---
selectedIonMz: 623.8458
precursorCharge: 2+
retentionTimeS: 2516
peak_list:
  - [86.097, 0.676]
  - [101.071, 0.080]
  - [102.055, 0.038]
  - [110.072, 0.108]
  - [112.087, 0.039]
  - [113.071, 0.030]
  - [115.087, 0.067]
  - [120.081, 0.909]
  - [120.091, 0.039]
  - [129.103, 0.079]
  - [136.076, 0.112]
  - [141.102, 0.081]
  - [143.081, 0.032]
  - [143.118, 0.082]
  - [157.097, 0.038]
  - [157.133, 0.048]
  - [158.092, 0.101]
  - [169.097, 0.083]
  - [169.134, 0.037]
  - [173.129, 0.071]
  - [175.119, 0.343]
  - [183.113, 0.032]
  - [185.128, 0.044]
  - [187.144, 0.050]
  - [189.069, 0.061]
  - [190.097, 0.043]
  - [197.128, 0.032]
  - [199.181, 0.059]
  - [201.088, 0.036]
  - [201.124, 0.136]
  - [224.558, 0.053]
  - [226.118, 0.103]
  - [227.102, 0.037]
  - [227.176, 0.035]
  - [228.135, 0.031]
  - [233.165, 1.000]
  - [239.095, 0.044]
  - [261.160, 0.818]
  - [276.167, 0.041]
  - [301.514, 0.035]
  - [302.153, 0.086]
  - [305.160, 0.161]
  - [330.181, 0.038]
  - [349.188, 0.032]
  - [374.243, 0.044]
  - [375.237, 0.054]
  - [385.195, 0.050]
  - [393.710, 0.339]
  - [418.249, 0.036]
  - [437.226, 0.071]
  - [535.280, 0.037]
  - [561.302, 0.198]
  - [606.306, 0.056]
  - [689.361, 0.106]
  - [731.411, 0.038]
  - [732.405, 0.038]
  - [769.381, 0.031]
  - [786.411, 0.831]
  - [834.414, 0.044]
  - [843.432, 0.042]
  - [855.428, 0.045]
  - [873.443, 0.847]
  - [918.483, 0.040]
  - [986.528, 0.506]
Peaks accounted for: 175.119 [y1 +R] | 276.167 [y2 +T] | 375.237 [y3 +V] | 561.302 [y5 +GE] | 689.361 [y6 +Q] | 786.411 [y7 +P] | 393.710 [y7 2+] | 873.443 [y8 +S] | 437.226 [y8 2+] | 986.528 [y9 +I] | 261.160 [b2 +FL] | 374.243 [b3 +I] | 158.092 [y1-NH3] | 769.381 [y7-NH3] | 385.195 [y7-NH3 2+] | 855.428 [b8-NH3] | 233.165 [a2] | 173.129 [internal IS-CO] | 183.113 [internal IS-H2O] | 199.181 [internal LI-CO] | 201.124 [internal IS] | 226.118 [internal PQ] | 227.176 [internal LI] | 86.097 [imm(L/I)] | 101.071 [imm(Q)] | 102.055 [imm(E)] | 112.087 [imm(R-NH3)] | 120.081 [imm(F)]
Putative IDs:
* FLISPQGEVTR (confident, 99%)
Modified residues: none | Molecular formula: C56H91N15O17 | Calculated monoisotopic mass: 1245.6717 Da | Precursor error: +4.3 ppm | Intensity explained: 80% | Cleavages seen: 8 of 10 | Protein match: Glutathione peroxidase (OGH68_04580, A0ABY6I1F9) | Location: 129-139 | Organism: Streptomyces peucetius | Residues whose order the peaks leave open: F1-L2, G7-E8

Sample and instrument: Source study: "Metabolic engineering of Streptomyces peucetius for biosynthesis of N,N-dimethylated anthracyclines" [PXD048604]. Taxonomy: Streptomyces peucetius subsp. caesius. The peptides come from proteins digested with trypsin. Instrument = Q Exactive HF; fragmentation = HCD.